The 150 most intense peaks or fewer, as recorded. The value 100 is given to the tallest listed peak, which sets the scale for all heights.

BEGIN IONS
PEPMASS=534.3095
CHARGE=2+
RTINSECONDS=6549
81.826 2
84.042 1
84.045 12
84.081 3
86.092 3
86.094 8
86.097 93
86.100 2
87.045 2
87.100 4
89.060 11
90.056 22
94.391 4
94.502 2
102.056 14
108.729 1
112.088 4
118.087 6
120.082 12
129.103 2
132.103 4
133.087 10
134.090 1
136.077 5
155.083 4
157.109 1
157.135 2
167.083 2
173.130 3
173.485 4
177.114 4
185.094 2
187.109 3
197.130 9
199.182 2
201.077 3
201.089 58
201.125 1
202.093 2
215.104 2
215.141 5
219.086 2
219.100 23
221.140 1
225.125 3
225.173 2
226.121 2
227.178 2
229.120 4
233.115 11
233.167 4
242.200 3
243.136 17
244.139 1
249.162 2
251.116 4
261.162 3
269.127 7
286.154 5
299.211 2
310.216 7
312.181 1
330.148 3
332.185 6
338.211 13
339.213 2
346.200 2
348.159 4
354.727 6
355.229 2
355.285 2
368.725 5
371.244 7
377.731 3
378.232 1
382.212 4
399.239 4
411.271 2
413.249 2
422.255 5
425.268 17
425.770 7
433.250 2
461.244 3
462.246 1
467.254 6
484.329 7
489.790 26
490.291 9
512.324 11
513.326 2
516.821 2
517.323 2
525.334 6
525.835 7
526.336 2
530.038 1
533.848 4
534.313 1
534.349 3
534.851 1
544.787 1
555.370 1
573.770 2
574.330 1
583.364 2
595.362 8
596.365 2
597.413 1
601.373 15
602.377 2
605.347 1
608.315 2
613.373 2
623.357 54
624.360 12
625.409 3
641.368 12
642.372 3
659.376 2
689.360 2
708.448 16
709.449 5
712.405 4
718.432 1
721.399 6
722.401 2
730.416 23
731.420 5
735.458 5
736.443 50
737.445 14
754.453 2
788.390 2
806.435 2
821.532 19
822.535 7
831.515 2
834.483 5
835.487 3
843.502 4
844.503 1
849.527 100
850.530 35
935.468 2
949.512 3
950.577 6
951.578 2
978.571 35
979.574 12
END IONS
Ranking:
1. [-17.0265]-QLIERILEA - very high, 99%
Intensity explained: 74%; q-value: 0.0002; Taxon: Homo sapiens; Precursor neutral mass: 1066.604 Da
Peak annotations: 849.527 b7 | 86.097 L/I immonium | 201.089 y2-H2O | 623.357 b5 | 736.443 b6 | 850.530 b7 13C | 978.571 b8 | 489.790 b8^2 | 219.100 y2 | 730.416 y6 | 90.056 y1 | 821.532 a7 | 243.136 internal IE | 425.268 b7^2 | 708.448 a6 | 601.373 y5 | 102.056 E immonium | 737.445 b6 13C | 338.211 b3 | 979.574 b8 13C | 84.045 a1 | 624.360 b5 13C | 512.324 internal LIER | 490.291 b8^2 13C | 197.130 a2 | 595.362 a5 | 822.535 a7 13C | 425.770 b7^2 13C | 310.216 a3 | 332.185 y3 | 467.254 b4 | 950.577 a8 | 215.141 internal IE-CO | 286.154 internal ER | 368.725 b6^2 | 731.420 y6 13C | 422.255 y7^2 | 709.449 a6 13C | 399.239 internal IER | 843.502 y7 | 112.088 R-NH3 immonium | 712.405 y6-H2O | 87.100 L/I immonium 13C | 225.125 b2 | 951.578 a8 13C | 202.093 y2-H2O 13C | 199.182 internal LI-CO | 831.515 b7-H2O | 227.178 internal LI | 602.377 y5 13C | 413.249 y7-H2O^2 | 583.364 y5-H2O | 339.213 b3 13C | 513.326 internal LIER 13C | 596.365 a5 13C | 244.139 internal IE 13C | 718.432 b6-H2O | 312.181 b5^2 | 534.313 parent^2 | 844.503 y7 13C | 605.347 b5-H2O

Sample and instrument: The specimen is from Homo sapiens. The study characterises the HLA class I immunopeptidome of an Ewing sarcoma cell line expressing HLA-A*02:01 to find presented epitopes of the tumour-associated antigen LOXHD1. Cells were analysed before and after interferon gamma exposure, and the eluted peptides were fractionated into pools before LC-MS. Sample conditions: run type: fraction series; strain: SK-N-MC expressing HLA-A*02:01; material: cells; health: Ewing sarcoma; treatment: interferon gamma; dose: 100 IU/mL; time: 24 h; extract: HLA class I peptides (bb7.2 immunoprecipitation); fraction: 6. Data were acquired on peptides that had not been treated with a protease. MS instrument: Orbitrap Fusion | fragmentation: HCD.